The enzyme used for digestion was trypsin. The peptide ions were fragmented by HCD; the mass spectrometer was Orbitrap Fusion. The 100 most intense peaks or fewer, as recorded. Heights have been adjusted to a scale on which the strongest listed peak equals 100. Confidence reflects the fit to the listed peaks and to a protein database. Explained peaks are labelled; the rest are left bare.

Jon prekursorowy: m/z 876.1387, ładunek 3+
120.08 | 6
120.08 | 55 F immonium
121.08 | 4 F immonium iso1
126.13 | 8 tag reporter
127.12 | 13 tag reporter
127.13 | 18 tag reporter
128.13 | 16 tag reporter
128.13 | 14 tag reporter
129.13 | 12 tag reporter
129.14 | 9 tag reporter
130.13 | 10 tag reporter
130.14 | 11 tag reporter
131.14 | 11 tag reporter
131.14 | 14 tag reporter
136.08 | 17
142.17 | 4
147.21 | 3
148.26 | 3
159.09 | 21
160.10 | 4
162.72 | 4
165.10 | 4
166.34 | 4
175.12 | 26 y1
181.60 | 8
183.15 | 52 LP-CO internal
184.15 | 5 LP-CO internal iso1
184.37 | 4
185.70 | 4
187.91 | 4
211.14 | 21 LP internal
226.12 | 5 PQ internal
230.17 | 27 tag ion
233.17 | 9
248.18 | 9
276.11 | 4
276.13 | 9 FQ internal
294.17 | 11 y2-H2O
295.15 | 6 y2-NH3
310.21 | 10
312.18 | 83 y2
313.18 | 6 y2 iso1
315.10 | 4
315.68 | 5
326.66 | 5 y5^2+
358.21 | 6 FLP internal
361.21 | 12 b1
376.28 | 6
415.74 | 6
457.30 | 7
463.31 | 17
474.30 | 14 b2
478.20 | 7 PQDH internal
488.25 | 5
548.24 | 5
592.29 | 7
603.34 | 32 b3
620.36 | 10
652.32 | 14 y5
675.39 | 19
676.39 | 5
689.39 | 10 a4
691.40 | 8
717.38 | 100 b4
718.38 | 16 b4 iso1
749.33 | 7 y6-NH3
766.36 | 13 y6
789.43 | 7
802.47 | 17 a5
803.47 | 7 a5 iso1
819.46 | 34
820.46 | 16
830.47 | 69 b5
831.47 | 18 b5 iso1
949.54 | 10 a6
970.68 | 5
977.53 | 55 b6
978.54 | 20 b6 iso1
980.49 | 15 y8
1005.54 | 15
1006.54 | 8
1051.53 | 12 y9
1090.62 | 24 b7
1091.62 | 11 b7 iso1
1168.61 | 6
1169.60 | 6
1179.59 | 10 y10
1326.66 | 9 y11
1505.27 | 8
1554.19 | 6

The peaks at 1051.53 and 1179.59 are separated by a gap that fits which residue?
Gap of 128.06 observed, consistent with residue mass 128.06 for glutamine (Q).

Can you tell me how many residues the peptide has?
The peptide is 20 residues long.

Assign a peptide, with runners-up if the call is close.
[TMT6plex]-MLENIFLPLFQATINPQDHR
Probability correct: 99%
Runners-up: none

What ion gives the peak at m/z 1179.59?
The signal at m/z 1179.59 corresponds to y10, namely the last 10 residues (QATINPQDHR), charge 1+.

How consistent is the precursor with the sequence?
+0.1 ppm, based on a calculated m/z of 876.1386.

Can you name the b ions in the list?
b1, b2, b3, b4, b5, b6 and b7.

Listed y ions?
y1, y2, y5, y6, y8, y9, y10 and y11.